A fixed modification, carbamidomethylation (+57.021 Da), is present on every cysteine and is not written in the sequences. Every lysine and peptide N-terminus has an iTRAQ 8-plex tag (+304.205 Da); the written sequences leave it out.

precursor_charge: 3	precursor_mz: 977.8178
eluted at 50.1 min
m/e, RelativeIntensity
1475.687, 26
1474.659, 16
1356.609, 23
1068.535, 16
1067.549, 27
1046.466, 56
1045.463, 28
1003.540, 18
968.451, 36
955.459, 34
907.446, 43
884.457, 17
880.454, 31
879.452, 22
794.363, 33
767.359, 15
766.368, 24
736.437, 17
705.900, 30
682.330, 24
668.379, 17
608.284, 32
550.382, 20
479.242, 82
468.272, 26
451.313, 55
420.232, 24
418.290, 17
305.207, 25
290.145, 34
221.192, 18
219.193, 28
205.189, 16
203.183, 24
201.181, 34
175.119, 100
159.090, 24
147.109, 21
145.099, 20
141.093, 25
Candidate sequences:
#1 YSITDGNDEGFFTIDDTGEVK - fairly high
Calculated monoisotopic mass: 2930.4283 Da | Intensity explained: 19% | Backbone bonds with an ion: 8 of 20 | Protein match: Putative cadherin-23 (C7M84_001322, A0A423TU43) | Protein positions: 272-292 | Species: Penaeus vannamei | Measured neutral mass: 2930.432 Da | Order not shown by the fragments: S2-I3, T4-D5, G6-G10, F11-I14, D15-T17, G18-E19
Identified fragments: {"intact tag": 305.207, "y1": 451.313, "b1": 468.272, "y2": 550.382, "b3": 668.379, "y4": 736.437, "b5": 884.457, "y7": 1067.549, "b10": 1356.609}

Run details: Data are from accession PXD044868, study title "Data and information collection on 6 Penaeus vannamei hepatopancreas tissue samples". Sample from Penaeus vannamei. Conditions of this sample: material: hepatopancreas; treatment: white spot syndrome virus infection; time: 12 h post infection. Proteolysis was carried out with trypsin. Measured on Q Exactive HF.